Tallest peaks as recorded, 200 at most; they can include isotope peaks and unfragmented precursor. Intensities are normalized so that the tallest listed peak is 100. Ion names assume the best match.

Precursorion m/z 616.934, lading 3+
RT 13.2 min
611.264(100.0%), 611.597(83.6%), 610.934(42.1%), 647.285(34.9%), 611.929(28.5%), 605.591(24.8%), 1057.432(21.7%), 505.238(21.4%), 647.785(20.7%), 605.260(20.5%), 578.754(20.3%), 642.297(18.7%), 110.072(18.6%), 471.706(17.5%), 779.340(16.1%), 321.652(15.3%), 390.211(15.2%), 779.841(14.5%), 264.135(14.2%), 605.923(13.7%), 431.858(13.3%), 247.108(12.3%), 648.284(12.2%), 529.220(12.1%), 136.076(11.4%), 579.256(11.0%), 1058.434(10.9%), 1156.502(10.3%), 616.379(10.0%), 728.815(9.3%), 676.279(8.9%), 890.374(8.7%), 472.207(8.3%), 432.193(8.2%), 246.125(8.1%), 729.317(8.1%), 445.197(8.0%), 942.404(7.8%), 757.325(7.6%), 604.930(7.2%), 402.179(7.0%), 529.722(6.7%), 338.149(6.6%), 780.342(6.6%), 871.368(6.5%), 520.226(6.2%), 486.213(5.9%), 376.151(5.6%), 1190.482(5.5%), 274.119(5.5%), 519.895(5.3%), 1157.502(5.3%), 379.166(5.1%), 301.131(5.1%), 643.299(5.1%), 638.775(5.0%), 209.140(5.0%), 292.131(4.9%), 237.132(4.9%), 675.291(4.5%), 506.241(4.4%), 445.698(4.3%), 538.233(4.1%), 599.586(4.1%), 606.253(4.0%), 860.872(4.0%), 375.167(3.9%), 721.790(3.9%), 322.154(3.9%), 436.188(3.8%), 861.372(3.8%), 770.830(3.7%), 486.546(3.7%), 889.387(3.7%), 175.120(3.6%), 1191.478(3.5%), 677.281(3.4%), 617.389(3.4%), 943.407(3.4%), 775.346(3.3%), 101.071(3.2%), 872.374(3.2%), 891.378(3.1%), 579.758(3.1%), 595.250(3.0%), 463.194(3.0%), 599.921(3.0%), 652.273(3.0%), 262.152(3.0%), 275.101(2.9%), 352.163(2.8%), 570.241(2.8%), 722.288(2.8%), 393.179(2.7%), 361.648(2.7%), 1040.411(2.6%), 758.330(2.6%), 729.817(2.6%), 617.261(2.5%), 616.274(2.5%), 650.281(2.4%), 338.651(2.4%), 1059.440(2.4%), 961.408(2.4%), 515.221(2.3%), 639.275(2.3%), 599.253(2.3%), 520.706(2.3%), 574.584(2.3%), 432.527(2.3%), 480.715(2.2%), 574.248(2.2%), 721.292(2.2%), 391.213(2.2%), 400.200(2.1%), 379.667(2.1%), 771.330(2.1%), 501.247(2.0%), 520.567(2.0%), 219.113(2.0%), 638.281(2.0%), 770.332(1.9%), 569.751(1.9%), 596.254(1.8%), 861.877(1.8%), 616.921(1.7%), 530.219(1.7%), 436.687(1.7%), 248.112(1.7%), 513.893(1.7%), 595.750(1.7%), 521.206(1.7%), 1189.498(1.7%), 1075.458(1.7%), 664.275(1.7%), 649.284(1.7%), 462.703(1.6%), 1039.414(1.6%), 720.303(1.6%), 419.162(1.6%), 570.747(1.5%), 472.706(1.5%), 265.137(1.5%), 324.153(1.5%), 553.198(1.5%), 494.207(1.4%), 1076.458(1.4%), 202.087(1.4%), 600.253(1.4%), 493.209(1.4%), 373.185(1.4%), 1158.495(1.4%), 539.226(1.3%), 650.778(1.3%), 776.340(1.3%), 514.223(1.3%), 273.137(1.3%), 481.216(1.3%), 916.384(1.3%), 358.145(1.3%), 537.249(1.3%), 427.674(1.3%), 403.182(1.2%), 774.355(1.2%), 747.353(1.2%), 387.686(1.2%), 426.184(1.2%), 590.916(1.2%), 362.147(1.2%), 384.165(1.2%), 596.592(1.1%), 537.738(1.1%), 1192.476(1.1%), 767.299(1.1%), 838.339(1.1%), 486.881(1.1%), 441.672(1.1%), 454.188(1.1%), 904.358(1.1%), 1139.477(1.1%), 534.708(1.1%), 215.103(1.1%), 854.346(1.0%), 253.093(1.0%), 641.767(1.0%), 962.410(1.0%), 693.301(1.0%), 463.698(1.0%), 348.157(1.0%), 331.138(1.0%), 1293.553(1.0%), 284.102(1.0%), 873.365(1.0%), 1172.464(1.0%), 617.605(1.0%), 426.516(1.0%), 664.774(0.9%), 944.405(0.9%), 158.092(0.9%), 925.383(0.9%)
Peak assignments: a1 (101.071) | immonium H (110.072) | immonium Y (136.076) | y1-17 (158.092) | y1 (175.120) | internal VD (215.103) | internal DH (253.093) | y2 (262.152) | a2 (264.135) | a2 13C (265.137) | internal YH-28 (273.137) | b2-18 (274.119) | b2-17 (275.101) | b2 (292.131) | internal YH (301.131) | y5^2+ (321.652) | y5^2+ 13C (322.154) | b5-18^2+ (338.149) | b5-18^2+ 13C (338.651) | internal HVD (352.163) | y3-17 (373.185) | b3-18 (375.167) | b3-17 (376.151) | y6^2+ (379.166) | y6^2+ 13C (379.667) | internal TYH-18 (384.165) | b6-18^2+ (387.686) | y3 (390.211) | y3 13C (391.213) | b3 (393.179) | internal YHV (400.200) | internal TYH (402.179) | internal TYH 13C (403.182) | y7-17^2+ (427.674) | y7^2+ (436.188) | y7^2+ 13C (436.687) | b7-18^2+ (445.197) | b7-18^2+ 13C (445.698) | y8-18^2+ (462.703) | y8-17^2+ (463.194) | y8-17^2+ 13C (463.698) | y8^2+ (471.706) | y8^2+ 13C (472.207) | y8^2+ 13C2 (472.706) | b8-18^2+ (480.715) | b8-18^2+ 13C (481.216) | y12^3+ (486.213) | y12^3+ 13C (486.546) | y12^3+ 13C2 (486.881) | internal TYHV (501.247) | y4 (505.238) | y4 13C (506.241) | y13^3+ (519.895) | y13^3+ 13C (520.226) | y9-17^2+ (520.706) | y9-17^2+ 13C (521.206) | y9^2+ (529.220) | y9^2+ 13C (529.722) | y9^2+ 13C2 (530.219) | b9-18^2+ (537.738) | b4-18 (538.233) | y10-18^2+ (569.751) | y10-17^2+ (570.241) | y10-17^2+ 13C (570.747) | y14^3+ (574.248) | y14^3+ 13C (574.584) | y10^2+ (578.754) | y10^2+ 13C (579.256) | y10^2+ 13C2 (579.758) | b10-18^2+ (595.250) | b10-18^2+ 13C (595.750) | b10-18^2+ 13C2 (596.254) | precursor-18^3+ (610.934) | precursor-17^3+ (611.264) | precursor-17^3+ 13C (611.597) | precursor-17^3+ 13C2 (611.929) | y11-18^2+ (638.281) | y11-17^2+ (638.775) | y11-17^2+ 13C (639.275) | y5 (642.297) | y5 13C (643.299) | y11^2+ (647.285) | y11^2+ 13C (647.785) | y11^2+ 13C2 (648.284) | b11-17^2+ (664.275) | b11-17^2+ 13C (664.774) | b5-18 (675.291) | b5-17 (676.279) | b5-17 13C (677.281) | b5 (693.301) | y12-17^2+ (720.303) | b12-18^2+ (721.292) | b12-17^2+ (721.790) | b12-17^2+ 13C (722.288) | y12^2+ (728.815) | y12^2+ 13C (729.317) | y12^2+ 13C2 (729.817) | y6 (757.325) | y6 13C (758.330) | y13-18^2+ (770.332) | y13-17^2+ (770.830) | y13-17^2+ 13C (771.330) | b6-18 (774.355) | b6-17 (775.346) | y13^2+ (779.340) | y13^2+ 13C (779.841) | y13^2+ 13C2 (780.342) | y7-17 (854.346) | y14^2+ (860.872) | y14^2+ 13C (861.372) | y14^2+ 13C2 (861.877) | y7 (871.368) | y7 13C (872.374) | b7-18 (889.387) | b7-17 (890.374) | b7-17 13C (891.378) | y8-17 (925.383) | y8 (942.404) | y8 13C (943.407) | y8 13C2 (944.405) | b8-17 (961.408) | b8-17 13C (962.410) | y9-18 (1039.414) | y9-17 (1040.411) | y9 (1057.432) | y9 13C (1058.434) | y9 13C2 (1059.440) | b9-17 (1075.458) | b9-17 13C (1076.458) | y10-17 (1139.477) | y10 (1156.502) | y10 13C (1157.502) | b10-18 (1189.498) | b10-17 (1190.482) | b10-17 13C (1191.478) | b10-17 13C2 (1192.476) | y11 (1293.553)
Peptide: QYTYHVDANDHDQSR
Conf.: 99%
PTMs: none | Calculated monoisotopic mass: 1847.7823 Da | Share of listed intensity explained: 81% | Observed mass: 1847.780 Da | Specificity: one end was not made by the enzyme

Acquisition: The biological source of the sample is Homo sapiens. The sample: material: sperm; extract: acid-extracted protamines, gel bands of protamine 1 and 2. The enzyme used for digestion was trypsin. These spectra were measured on Orbitrap Fusion Lumos.